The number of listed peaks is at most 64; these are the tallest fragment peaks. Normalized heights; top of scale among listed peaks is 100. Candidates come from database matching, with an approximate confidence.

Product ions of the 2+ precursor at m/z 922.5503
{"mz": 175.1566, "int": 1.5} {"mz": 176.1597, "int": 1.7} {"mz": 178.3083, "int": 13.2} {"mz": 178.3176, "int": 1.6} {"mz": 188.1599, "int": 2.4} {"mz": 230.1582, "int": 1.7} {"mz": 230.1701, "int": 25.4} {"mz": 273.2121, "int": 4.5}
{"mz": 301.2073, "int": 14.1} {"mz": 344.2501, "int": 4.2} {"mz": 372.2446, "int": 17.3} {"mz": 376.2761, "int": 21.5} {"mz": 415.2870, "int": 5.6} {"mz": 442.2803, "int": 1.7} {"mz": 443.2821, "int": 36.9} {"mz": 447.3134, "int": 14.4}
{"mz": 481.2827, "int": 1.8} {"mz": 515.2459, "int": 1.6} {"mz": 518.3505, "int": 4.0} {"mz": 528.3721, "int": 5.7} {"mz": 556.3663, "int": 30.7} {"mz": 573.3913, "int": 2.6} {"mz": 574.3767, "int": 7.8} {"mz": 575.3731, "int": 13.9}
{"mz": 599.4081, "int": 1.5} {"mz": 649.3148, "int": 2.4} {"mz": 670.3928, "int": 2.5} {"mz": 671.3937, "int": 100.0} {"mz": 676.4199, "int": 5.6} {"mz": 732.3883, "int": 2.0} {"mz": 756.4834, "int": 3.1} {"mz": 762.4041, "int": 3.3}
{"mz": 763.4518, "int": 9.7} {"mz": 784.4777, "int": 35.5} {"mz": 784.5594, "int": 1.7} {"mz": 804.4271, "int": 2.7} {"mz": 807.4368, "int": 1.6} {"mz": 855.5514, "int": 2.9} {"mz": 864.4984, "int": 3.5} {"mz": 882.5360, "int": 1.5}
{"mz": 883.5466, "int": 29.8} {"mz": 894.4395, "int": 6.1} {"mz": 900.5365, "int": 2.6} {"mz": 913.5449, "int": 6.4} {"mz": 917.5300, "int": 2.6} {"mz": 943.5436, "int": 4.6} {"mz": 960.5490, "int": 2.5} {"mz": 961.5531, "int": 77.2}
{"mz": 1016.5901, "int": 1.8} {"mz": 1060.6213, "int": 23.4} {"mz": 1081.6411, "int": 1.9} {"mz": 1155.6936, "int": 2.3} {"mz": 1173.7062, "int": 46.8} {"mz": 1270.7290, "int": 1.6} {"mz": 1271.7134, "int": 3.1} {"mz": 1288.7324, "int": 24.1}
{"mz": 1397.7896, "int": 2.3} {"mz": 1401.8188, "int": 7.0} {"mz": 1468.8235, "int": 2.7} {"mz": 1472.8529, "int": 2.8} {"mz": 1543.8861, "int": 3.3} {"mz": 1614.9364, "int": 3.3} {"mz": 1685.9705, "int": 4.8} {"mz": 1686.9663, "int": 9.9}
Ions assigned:
whole tag: 230.1701
a1: 273.2121
b1: 301.2073
a2: 344.2501
b2: 372.2446
y1: 376.2761
a3: 415.2870
b3: 443.2821
y2: 447.3134
y8^2: 481.2827
internal PTSTGA: 515.2459
y3: 518.3505
a4: 528.3721
b4: 556.3663
y4: 575.3731
b5: 671.3937
y5: 676.4199
a6: 756.4834
y6: 763.4518
b6: 784.4777
a7: 855.5514
y7: 864.4984
b7: 883.5466
precursor-18^2: 913.5449
y8-18: 943.5436
y8: 961.5531
y9: 1060.6213
b9: 1081.6411
y10-18: 1155.6936
y10: 1173.7062
y11-18: 1270.7290
y11-17: 1271.7134
y11: 1288.7324
b13: 1397.7896
y12: 1401.8188
b14: 1468.8235
y13: 1472.8529
y14: 1543.8861
Interpretation: (tmt)-AAALN(deam)IVPTSTGAAK(tmt) (99%)
Modifications: a TMT 6/10/11-plex tag on the N-terminus, deamidation on N5 and a TMT 6/10/11-plex tag on K15
Theoretical neutral mass: 1843.0821 Da
Error: +2.2 ppm
Matched intensity: 87%
Bonds covered: 14 of 14
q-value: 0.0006
Neutral mass: 1843.086 Da

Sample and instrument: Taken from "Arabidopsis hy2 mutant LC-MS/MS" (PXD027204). Species: Arabidopsis thaliana. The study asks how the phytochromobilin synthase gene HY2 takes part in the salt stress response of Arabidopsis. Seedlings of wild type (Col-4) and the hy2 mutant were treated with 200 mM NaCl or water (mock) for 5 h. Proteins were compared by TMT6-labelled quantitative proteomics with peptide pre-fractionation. Sample details: strain: Col-4; material: seedlings; genotype: wild type; medium: half-strength Murashige and Skoog, 1% sucrose, agar; fraction: 5. Proteins were cut into peptides with trypsin. Setup: Orbitrap Fusion Lumos, HCD.